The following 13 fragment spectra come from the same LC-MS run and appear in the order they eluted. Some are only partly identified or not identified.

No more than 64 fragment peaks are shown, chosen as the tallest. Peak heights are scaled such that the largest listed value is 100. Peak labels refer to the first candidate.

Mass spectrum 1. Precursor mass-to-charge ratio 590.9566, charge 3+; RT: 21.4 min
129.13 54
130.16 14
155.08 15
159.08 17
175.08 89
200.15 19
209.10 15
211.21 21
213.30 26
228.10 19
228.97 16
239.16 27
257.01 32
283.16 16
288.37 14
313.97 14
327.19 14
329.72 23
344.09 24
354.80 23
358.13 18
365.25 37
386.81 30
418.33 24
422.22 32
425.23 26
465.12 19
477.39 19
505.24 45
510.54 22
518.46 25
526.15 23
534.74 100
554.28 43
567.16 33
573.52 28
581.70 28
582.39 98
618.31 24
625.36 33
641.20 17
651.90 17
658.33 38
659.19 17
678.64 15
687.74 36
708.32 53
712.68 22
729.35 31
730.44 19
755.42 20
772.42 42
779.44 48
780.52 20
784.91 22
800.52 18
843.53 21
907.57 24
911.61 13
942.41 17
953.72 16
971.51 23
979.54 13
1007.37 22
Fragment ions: 175.08 -> y1 +R, 425.23 -> y3 +HI, 213.30 -> y3^2+, 554.28 -> y4 +E, 625.36 -> y5 +A, 772.42 -> y6 +M[Oxidation], 386.81 -> y6^2+, 843.53 -> y7 +A, 422.22 -> y7^2+, 971.51 -> y8 +Q, 257.01 -> b2 +KQ, 129.13 -> b2^2+, 658.33 -> b6, 329.72 -> b6^2+, 729.35 -> b7 +A, 365.25 -> b7^2+, 800.52 -> b8 +A, 477.39 -> y8-18^2+, 239.16 -> b2-18, 344.09 -> a3, 659.19 -> b6 M+1, 730.44 -> b7 M+1
Proposed sequence: KQDSQAAAQAM[Oxidation]AEHIR (firm, 99%)

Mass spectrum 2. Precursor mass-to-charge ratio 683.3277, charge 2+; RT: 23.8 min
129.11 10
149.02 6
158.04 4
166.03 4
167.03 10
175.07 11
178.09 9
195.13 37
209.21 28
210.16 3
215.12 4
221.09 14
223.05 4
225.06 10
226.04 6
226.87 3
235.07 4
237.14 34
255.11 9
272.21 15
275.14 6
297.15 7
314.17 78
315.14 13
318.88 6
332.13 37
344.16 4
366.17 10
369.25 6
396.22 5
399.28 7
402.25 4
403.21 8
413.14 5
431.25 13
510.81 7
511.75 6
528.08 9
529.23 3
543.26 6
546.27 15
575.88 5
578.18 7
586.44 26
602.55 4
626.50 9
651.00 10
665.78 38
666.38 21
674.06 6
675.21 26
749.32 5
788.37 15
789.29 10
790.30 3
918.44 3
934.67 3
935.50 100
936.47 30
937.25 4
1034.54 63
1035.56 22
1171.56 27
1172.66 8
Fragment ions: 175.07 -> y1 +R, 272.21 -> y2 +P, 546.27 -> y4 +C[Carbamidomethyl]N, 788.37 -> y6 +IE, 935.50 -> y7 +F, 1034.54 -> y8 +V, 1171.56 -> y9 +H, 586.44 -> y9^2+, 195.13 -> b2 +GH, 332.13 -> b3 +H, 431.25 -> b4 +V, 578.18 -> b5 +F, 158.04 -> y1-17, 255.11 -> y2-17, 369.25 -> y3-17, 918.44 -> y7-17, 178.09 -> b2-17, 314.17 -> b3-18, 413.14 -> b4-18, 167.03 -> a2, 403.21 -> a4, 936.47 -> y7 M+1, 1035.56 -> y8 M+1, 1172.66 -> y9 M+1
Proposed sequence: GHHVFIEC[Carbamidomethyl]NPR (firm, 99%)

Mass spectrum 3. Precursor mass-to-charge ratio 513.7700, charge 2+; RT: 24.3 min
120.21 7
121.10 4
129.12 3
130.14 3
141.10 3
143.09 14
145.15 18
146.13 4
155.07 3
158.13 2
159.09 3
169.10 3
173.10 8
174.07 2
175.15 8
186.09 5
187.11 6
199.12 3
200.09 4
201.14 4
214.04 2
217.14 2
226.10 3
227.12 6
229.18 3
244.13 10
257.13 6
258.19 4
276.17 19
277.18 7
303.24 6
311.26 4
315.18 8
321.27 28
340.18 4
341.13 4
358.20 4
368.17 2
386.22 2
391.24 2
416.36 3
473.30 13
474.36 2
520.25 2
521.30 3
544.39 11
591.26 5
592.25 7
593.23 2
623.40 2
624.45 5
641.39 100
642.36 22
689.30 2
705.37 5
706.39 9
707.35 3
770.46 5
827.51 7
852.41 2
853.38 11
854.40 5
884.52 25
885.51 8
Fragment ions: 175.15 -> y1 +R, 303.24 -> y3 +GA, 416.36 -> y4 +L, 473.30 -> y5 +G, 544.39 -> y6 +A, 641.39 -> y7 +P, 321.27 -> y7^2+, 770.46 -> y8 +E, 827.51 -> y9 +G, 884.52 -> y10 +G, 143.09 -> b2 +AA, 200.09 -> b3 +G, 257.13 -> b4 +G, 386.22 -> b5 +E, 852.41 -> b11, 158.13 -> y1-17, 623.40 -> y7-18, 624.45 -> y7-17, 368.17 -> b5-18, 706.39 -> b9-18, 358.20 -> a5, 474.36 -> y5 M+1, 642.36 -> y7 M+1, 707.35 -> b9-18 M+1, 885.51 -> y10 M+1
Proposed sequence: AAGGEPAGLGAR (firm, 99%)

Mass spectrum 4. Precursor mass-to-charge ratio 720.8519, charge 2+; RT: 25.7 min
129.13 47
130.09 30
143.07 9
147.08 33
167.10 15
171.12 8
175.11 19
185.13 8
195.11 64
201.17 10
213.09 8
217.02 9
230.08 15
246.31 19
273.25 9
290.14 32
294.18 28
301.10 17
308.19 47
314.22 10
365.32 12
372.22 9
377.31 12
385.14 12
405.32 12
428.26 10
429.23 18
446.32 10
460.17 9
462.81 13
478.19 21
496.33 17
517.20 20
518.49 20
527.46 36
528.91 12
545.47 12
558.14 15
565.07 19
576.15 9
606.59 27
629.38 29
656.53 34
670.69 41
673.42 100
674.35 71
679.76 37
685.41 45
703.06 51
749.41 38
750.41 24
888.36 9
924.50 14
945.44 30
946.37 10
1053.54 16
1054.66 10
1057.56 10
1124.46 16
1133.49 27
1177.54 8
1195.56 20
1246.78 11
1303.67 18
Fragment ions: 147.08 -> y1 +K, 246.31 -> y2 +V, 517.20 -> y5 +EAA, 945.44 -> y9, 1133.49 -> y11 +ST, 1303.67 -> y13 +GL, 195.11 -> b2 +HG, 308.19 -> b3 +L, 496.33 -> b5 +ST, 405.32 -> b8^2+ +PDT, 924.50 -> b9 +D, 462.81 -> b9^2+, 1053.54 -> b10 +E, 527.46 -> b10^2+, 1124.46 -> b11 +A, 1195.56 -> b12 +A, 129.13 -> y1-18, 290.14 -> b3-18, 478.19 -> b5-18, 1177.54 -> b12-18, 167.10 -> a2, 946.37 -> y9 M+1, 1054.66 -> b10 M+1
Proposed sequence: HGLSTPDTDEAAVK (firm, 99%)

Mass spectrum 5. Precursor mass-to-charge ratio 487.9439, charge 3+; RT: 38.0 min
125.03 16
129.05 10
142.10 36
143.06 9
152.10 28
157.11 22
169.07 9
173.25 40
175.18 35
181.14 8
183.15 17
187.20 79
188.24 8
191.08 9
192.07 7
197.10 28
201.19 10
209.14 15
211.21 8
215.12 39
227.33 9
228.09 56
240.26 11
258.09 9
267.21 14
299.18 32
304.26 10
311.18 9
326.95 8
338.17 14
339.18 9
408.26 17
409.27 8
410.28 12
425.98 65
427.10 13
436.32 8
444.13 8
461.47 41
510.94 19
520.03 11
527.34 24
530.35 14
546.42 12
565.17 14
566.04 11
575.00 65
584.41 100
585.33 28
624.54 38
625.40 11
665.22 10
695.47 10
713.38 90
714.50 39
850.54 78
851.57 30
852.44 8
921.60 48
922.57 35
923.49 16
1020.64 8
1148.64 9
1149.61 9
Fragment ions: 175.18 -> y1 +R, 527.34 -> y5, 584.41 -> y6 +G, 713.38 -> y7 +E, 850.54 -> y8 +H, 425.98 -> y8^2+, 921.60 -> y9 +A, 461.47 -> y9^2+, 1020.64 -> y10 +V, 510.94 -> y10^2+, 546.42 -> y11^2+ +A, 1148.64 -> y12 +G, 575.00 -> y12^2+, 624.54 -> y13^2+ +V, 215.12 -> b2 +LT, 157.11 -> y1-18, 299.18 -> y3-18, 695.47 -> y7-18, 197.10 -> b2-18, 187.20 -> a2, 585.33 -> y6 M+1, 714.50 -> y7 M+1, 851.57 -> y8 M+1, 922.57 -> y9 M+1
Proposed sequence: LTVGAVAHEGPIAAR (firm, 99%)

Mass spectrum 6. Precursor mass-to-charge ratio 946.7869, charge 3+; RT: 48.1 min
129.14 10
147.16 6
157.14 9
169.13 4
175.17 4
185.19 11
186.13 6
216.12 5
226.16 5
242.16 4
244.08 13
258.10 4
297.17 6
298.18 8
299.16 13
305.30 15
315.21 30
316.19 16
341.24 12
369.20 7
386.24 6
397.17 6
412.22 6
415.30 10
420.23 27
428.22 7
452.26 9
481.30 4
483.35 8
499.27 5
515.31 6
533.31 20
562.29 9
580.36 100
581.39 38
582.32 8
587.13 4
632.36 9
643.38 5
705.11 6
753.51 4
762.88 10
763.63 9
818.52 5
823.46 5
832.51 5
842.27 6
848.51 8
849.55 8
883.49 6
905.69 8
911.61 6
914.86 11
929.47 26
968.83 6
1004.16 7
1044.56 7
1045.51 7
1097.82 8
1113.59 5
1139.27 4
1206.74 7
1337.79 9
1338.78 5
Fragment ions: 147.16 -> y1 +K, 315.21 -> y3 +PA, 386.24 -> y4 +A, 483.35 -> y5 +P, 242.16 -> y5^2+, 580.36 -> y6 +P, 1113.59 -> y11, 762.88 -> y15^2+, 968.83 -> y20^2+, 1004.16 -> y21^2+ +A, 185.19 -> b2 +LA, 299.16 -> b3 +N, 428.22 -> b4 +E, 499.27 -> b5 +A, 832.51 -> b8 +M[Oxidation]DA, 452.26 -> b9^2+ +A, 129.14 -> y1-18, 297.17 -> y3-18, 298.18 -> y3-17, 369.20 -> y4-17, 562.29 -> y6-18, 481.30 -> b5-18, 1337.79 -> b28-18^2+, 157.14 -> a2, 581.39 -> y6 M+1
Proposed sequence: LANEAM[Oxidation]DAAAGIAVPDKASESDDPPAPAK (good, 90%)

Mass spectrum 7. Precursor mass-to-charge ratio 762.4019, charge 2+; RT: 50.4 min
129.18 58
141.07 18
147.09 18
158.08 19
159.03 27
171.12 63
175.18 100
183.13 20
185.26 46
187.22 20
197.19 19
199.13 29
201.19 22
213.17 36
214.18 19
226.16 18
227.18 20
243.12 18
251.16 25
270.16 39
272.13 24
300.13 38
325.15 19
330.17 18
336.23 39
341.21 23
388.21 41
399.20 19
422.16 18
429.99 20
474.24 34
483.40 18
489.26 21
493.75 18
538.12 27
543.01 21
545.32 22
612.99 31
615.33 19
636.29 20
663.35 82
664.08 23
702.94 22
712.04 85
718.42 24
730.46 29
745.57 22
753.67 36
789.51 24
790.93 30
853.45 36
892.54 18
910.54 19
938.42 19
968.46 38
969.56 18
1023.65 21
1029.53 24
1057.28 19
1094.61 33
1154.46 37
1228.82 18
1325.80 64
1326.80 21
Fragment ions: 175.18 -> y1 +R, 474.24 -> y4 +AID, 545.32 -> y5 +A, 892.54 -> y8 +YLA, 1029.53 -> y9 +H, 1228.82 -> y12 +GAA, 1325.80 -> y13 +P, 663.35 -> y13^2+, 712.04 -> y14^2+ +P, 199.13 -> b2 +TP, 158.08 -> y1-17, 272.13 -> y2-18, 171.12 -> a2, 325.15 -> a4, 753.67 -> parent-18^2+, 1326.80 -> y13 M+1
Proposed sequence: TPPGAAHYLAAAIDR (firm, 99%)

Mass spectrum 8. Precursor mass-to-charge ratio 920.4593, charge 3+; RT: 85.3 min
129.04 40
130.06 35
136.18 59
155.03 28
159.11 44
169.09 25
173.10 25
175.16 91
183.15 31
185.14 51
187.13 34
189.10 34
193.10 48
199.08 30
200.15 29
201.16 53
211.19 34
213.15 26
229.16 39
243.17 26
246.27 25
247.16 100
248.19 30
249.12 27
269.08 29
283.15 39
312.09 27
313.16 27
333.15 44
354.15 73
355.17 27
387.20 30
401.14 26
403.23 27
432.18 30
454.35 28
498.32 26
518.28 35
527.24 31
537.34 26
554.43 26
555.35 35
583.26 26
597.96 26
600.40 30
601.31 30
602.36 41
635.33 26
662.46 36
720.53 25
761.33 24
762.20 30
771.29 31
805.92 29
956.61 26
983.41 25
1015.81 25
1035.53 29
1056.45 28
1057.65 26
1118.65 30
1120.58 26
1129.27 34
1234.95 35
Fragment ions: 175.16 -> y1 +R, 518.28 -> y4 +TEI, 762.20 -> y6 +ED, 1035.53 -> y8 +SW, 635.33 -> b6, 432.18 -> b8^2+ +LD, 720.53 -> a7, 159.11 -> immonium W
Proposed sequence: AALEHLLDAHLASGEPVSWEDTEIR (good, 90%)

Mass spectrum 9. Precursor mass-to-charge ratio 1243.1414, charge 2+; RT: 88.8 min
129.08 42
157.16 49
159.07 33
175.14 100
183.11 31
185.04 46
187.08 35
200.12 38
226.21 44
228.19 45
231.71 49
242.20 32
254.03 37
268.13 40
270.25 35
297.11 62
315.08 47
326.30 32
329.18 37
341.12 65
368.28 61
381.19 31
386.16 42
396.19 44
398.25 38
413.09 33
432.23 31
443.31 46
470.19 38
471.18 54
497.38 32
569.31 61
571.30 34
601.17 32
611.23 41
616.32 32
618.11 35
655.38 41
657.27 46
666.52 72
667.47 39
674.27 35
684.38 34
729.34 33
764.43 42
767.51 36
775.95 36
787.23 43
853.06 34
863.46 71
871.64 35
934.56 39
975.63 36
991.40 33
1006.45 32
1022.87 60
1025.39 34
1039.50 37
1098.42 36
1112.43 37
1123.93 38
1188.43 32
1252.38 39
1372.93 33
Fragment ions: 470.19 -> y4, 569.31 -> y5 +V, 666.52 -> y6 +P, 767.51 -> y7 +T, 129.08 -> b2 +AG, 200.12 -> b3 +A, 386.16 -> b5 +GE, 729.34 -> b8 +ITE, 975.63 -> b10 +VF, 228.19 -> y2-18, 667.47 -> y6 M+1
Proposed sequence: AGAGEITEVFAC[Carbamidomethyl]GTAAVITPVSHVK (good, 90%)

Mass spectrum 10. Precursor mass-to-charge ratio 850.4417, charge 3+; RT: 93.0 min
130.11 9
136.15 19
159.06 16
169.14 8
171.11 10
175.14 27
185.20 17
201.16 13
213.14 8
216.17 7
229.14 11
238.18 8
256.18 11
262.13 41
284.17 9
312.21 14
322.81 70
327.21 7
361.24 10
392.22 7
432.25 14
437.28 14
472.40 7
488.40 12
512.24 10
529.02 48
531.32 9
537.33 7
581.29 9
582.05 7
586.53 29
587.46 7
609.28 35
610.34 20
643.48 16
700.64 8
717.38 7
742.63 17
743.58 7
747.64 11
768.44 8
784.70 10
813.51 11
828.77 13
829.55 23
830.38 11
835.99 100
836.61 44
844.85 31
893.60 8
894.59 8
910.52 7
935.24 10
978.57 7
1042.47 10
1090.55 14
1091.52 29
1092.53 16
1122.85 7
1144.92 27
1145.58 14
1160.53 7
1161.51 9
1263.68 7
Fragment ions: 175.14 -> y1 +R, 262.13 -> y2 +S, 488.40 -> y4 +PE, 322.81 -> y5^2+ +R, 472.40 -> y8^2+ +LAD, 529.02 -> y9^2+ +L, 586.53 -> y10^2+ +D, 828.77 -> y14^2+, 935.24 -> y16^2+ +PD, 256.18 -> b3 +TPG, 893.60 -> b9, 1263.68 -> b12 +ALW, 747.64 -> b14^2+ +DD, 1144.92 -> b21^2+, 238.18 -> b3-18, 171.11 -> a2, 784.70 -> y21^3+ or y13-18^2+, 844.85 -> parent-18^3+, 159.06 -> immonium W
Proposed sequence: TPGGLVRPDALWDDLLADRPESR (firm, 99%)

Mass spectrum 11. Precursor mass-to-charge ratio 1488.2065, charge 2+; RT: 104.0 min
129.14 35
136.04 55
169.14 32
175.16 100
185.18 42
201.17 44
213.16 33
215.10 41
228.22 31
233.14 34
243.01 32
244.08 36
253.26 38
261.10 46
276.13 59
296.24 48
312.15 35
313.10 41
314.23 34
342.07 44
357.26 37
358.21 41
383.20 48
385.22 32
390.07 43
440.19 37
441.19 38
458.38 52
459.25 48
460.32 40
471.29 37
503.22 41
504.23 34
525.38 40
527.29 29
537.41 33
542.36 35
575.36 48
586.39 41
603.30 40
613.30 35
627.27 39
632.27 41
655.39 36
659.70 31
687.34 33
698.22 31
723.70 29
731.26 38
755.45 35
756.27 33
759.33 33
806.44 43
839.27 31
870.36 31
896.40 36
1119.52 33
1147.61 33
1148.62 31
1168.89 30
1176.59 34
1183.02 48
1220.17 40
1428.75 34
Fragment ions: 175.16 -> y1 +R, 276.13 -> y2 +T, 503.22 -> y4 +VQ, 687.34 -> y6 +AL, 1176.59 -> y11, 440.19 -> b3 +EYF, 759.33 -> b6-18, 136.04 -> immonium Y
Proposed sequence: EYFVTHGYDTTLDDAAFAEAAALVQTR (good, 90%)

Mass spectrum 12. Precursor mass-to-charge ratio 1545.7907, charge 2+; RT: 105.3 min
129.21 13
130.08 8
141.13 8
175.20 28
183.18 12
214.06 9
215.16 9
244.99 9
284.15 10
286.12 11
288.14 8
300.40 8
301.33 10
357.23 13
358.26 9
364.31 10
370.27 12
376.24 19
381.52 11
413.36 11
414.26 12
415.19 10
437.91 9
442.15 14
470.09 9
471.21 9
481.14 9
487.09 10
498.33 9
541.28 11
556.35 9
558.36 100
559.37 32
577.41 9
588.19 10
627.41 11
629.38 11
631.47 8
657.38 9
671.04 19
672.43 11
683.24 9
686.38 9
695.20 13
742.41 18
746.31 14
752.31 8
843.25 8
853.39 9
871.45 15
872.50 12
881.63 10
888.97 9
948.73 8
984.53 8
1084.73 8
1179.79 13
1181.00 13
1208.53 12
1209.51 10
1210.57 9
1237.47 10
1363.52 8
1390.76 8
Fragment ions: 175.20 -> y1 +R, 558.36 -> y5, 742.41 -> y7 +AL, 984.53 -> y9 +IE, 1390.76 -> y12 +YDK, 376.24 -> b3 +LFD, 541.28 -> y5-17, 657.38 -> b6-18, 1084.73 -> b10-17, 853.39 -> y15^2+ or y8-18, 871.45 -> y8 or b8-17, 559.37 -> y5 M+1
Proposed sequence: LFDELGVNVNNGLSDLYDKIEALPASQR (good, 90%)

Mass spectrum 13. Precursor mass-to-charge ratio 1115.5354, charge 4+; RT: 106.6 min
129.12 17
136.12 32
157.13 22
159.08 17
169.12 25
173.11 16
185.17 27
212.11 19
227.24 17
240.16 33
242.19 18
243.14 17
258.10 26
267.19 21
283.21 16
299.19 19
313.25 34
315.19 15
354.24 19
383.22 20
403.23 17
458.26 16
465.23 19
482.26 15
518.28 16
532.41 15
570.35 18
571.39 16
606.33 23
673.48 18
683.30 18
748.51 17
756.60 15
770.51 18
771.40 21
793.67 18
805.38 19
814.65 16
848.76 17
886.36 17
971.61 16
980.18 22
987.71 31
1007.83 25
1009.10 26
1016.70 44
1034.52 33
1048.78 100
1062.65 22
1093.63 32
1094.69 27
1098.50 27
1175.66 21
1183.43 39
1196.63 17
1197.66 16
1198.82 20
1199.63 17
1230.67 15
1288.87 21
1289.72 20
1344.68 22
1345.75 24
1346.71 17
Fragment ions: 532.41 -> y4, 748.51 -> y6 +TD, 805.38 -> y7 +G, 1196.63 -> y10 +YNN, 1198.82 -> y21^2+, 185.17 -> b2 +AL, 313.25 -> b3 +Q, 570.35 -> b5 +WA, 683.30 -> b6 +L, 1062.65 -> b9 +IEH, 1175.66 -> b10 +I, 1288.87 -> b11 +L, 673.48 -> b12^2+ +G, 814.65 -> b15^2+ +ANP, 129.12 -> y1-18, 482.26 -> b4-17, 157.13 -> a2 or b3^2+, 403.23 -> y3 or y7^2+, 793.67 -> y13^2+ or y21-18^3+, 1345.75 -> y23^2+ or b12, 136.12 -> immonium Y, 159.08 -> immonium W, 1197.66 -> y10 M+1, 1289.72 -> b11 M+1
Proposed sequence: ALQWALIEHILGANPAAYMYAM[Oxidation]GPGMSEIFYNNGTDEQKK (tentative, 40%); alternatively ALQWALIEHILGANPAAYM[Oxidation]YAMGPGMSEIFYNNGTDEQKK (speculative, 25%); alternatively ALQWALIEHILGANPAAYMYAMGPGM[Oxidation]SEIFYNNGTDEQKK (speculative, 25%)

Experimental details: Sample organism: Mycolicibacterium smegmatis. The sample: material: whole cells; medium: Middlebrook 7H9; time: mid-exponential phase (OD600 0.8); genotype: wild type. Peptides were produced with trypsin as the protease. Recorded on Orbitrap Fusion. MS2 resolution: low (0.5 m/z tolerance).